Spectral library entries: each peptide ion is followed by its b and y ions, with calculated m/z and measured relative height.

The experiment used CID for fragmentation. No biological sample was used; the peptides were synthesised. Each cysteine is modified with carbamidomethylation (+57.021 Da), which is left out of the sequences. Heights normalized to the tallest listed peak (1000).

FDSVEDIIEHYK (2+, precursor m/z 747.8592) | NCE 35
263.103|76 [b2] / 310.176|103 [y2] / 350.135|75 [b3] / 447.235|162 [y3] / 449.203|25 [b4] / 459.240|4 [y7(2+)] / 523.761|48 [y8(2+)] / 573.295|66 [y9(2+)] /
576.278|342 [y4] / 578.246|42 [b5] / 593.275|14 [b10(2+)] / 616.812|1000 [y10(2+)] / 674.325|111 [y11(2+)] / 674.806|93 [b11(2+)] / 689.362|510 [y5] / 693.273|96 [b6] /
802.446|270 [y6] / 806.357|82 [b7] / 917.473|480 [y7] / 919.441|73 [b8] / 1046.515|747 [y8] / 1048.483|47 [b9] / 1145.584|114 [y9] / 1185.542|162 [b10] /
1232.616|145 [y10] / 1347.643|15 [y11] / 1348.606|100 [b11]

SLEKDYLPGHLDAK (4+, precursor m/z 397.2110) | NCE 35
147.113|6 [y1] / 167.092|1 [y3(2+)] / 195.111|1 [y5(3+)] / 201.123|77 [b2] / 214.119|1 [y6(3+)] / 218.150|136 [y2] / 223.634|2 [y4(2+)] / 229.634|1 [b4(2+)] /
246.470|91 [y7(3+)] / 284.164|8 [y8(3+)] / 287.148|5 [b5(2+)] / 292.164|13 [y5(2+)] / 320.674|7 [y6(2+)] / 330.166|7 [b3] / 333.177|4 [y3] / 338.519|4 [y9(3+)] /
368.679|15 [b6(2+)] / 369.201|1000 [y7(2+)] / 376.861|5 [y10(3+)] / 380.861|9 [b10(3+)] / 418.556|1 [b11(3+)] / 419.559|21 [y11(3+)] / 425.221|87 [b7(2+)] / 425.743|98 [y8(2+)] /
446.261|7 [y4] / 456.898|386 [b12(3+)] / 458.261|7 [b4] / 462.574|822 [y12(3+)] / 473.748|2 [b8(2+)] / 480.577|1 [b13(3+)] / 500.268|46 [y13(3+)] / 502.258|4 [b9(2+)] /
507.274|12 [y9(2+)] / 564.788|13 [y10(2+)] / 573.288|6 [b5] / 583.320|5 [y5] / 628.835|1 [y11(2+)] / 640.341|5 [y6] / 684.843|1 [b12(2+)] / 693.357|1 [y12(2+)] /
720.362|2 [b13(2+)] / 736.351|119 [b6] / 737.394|58 [y7] / 849.435|15 [b7] / 850.478|7 [y8] / 1003.509|1 [b9]

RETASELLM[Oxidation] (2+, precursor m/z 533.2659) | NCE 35
166.053|262 [y1] / 279.137|276 [y2] / 286.151|11 [b2] / 387.199|14 [b3] / 392.221|108 [y3] / 394.201|56 [b7(2+)] / 450.743|119 [b8(2+)] / 458.236|60 [b4] /
521.264|45 [y4] / 545.268|50 [b5] / 608.296|34 [y5] / 674.310|162 [b6] / 679.333|8 [y6] / 780.381|11 [y7] / 787.394|438 [b7] / 900.479|1000 [b8]